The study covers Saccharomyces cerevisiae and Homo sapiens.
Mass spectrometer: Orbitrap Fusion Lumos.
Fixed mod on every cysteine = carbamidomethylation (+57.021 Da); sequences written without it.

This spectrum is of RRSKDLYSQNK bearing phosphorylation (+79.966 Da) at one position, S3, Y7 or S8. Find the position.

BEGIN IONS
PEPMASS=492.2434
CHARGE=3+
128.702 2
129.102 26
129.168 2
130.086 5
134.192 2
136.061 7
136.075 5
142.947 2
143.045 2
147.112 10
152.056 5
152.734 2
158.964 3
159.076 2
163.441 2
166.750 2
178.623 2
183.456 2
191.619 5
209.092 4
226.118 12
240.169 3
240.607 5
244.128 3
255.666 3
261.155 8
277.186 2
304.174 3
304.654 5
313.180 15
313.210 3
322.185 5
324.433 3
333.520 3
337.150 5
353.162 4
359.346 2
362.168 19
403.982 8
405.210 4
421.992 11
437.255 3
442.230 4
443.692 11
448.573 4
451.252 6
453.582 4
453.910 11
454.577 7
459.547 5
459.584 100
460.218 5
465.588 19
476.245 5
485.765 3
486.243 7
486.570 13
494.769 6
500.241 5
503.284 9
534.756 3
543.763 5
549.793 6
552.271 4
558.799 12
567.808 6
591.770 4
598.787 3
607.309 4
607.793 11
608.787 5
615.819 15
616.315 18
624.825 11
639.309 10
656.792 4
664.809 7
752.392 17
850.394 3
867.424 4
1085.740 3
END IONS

The residue carrying it is S3: RRS(ph)KDLYSQNK. Compatible with b5^2 at 362.168, y5 at 639.309 and y6 at 752.392: S3. Not compatible: Y7. It is S3, and not S8, that fits b5^2 at 362.168, y5 at 639.309 and y6 at 752.392.

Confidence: secure
Peaks accounted for:
  459.584 precursor-H3PO4^3
  129.102 y1-H2O
  362.168 b5^2
  616.315 b10-H3PO4^2+i
  752.392 y6
  313.180 b5-H3PO4^2
  615.819 b10-H3PO4^2
  486.570 precursor-NH3^3
  558.799 b9-H3PO4^2
  147.112 y1
  639.309 y5
  261.155 y2
  664.809 b10^2
  486.243 precursor-H2O^3
  494.769 b8-H3PO4^2
  451.252 b7-H3PO4^2
  130.086 y1-NH3
  136.075 immonium Y
  240.607 b3^2
  543.763 b8^2
  500.241 b7^2
  304.654 b4^2
  476.245 y4
  191.619 b3-H3PO4^2
  353.162 b5-H2O^2
  867.424 y7
  244.128 y2-NH3
  255.666 b4-H3PO4^2
  313.210 b2
  598.787 b9-H2O^2
  534.756 b8-H2O^2
  850.394 y7-NH3